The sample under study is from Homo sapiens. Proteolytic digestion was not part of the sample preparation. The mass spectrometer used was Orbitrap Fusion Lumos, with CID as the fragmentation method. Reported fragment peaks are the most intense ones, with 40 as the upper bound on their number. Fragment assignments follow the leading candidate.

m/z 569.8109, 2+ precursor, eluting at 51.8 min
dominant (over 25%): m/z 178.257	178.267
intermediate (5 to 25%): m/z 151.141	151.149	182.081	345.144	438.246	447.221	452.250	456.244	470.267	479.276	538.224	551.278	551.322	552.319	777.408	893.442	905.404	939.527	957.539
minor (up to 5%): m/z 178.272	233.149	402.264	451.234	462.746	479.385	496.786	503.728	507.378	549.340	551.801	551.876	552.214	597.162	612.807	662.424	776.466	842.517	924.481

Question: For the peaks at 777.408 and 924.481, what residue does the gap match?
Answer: Gap 147.073: phenylalanine (F), residue mass 147.068.

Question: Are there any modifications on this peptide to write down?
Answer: No, there is none to report.

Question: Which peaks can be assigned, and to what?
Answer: y1 +Y = 182.081, y4 +KQI = 551.322, y6 +PE = 777.408, y7 +F = 924.481, y7^2 = 462.746, b8 = 957.539, b8^2 = 479.276, b8-H2O = 939.527, b8-H2O^2 = 470.267

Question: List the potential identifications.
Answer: TLFPEKQIY
ID confidence: secure

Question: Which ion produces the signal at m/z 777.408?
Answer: m/z 777.408 is assigned as y6, that is, the last 6 residues (PEKQIY), charge 1+.

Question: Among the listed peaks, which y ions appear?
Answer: y1, y4, y6 and y7.

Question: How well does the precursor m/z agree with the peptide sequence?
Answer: Theoretical m/z = 569.8108, thus error = +0.2 ppm.

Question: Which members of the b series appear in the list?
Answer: b8.